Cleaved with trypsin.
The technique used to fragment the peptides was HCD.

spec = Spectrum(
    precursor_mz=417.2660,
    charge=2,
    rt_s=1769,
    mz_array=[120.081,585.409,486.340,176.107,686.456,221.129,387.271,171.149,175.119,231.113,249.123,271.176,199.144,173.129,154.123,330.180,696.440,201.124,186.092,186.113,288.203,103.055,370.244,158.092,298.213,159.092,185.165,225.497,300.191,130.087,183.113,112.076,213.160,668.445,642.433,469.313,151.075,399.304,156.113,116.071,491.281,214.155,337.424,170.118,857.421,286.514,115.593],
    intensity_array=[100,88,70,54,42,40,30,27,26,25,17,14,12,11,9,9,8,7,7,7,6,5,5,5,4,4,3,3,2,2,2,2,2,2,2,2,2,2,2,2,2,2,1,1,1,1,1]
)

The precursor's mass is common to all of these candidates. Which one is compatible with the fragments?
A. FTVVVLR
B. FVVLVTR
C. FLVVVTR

A, that is, FTVVVLR.

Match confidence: high
Fragment matches: 120.08 (immonium F), 158.09 (y1-17), 171.15 (int. VV-28), 173.13 (int. TV-28), 175.12 (y1), 183.11 (int. TV-18), 185.17 (int. VL-28), 199.14 (int. VV), 201.12 (int. TV), 213.16 (int. VL), 221.13 (a2), 231.11 (b2-18), 249.12 (b2), 271.18 (y2-17), 288.20 (y2), 298.21 (int. VVV), 300.19 (int. TVV), 330.18 (b3-18), 370.24 (y3-17), 387.27 (y3), 469.31 (y4-17), 486.34 (y4), 585.41 (y5), 668.45 (y6-18), 686.46 (y6)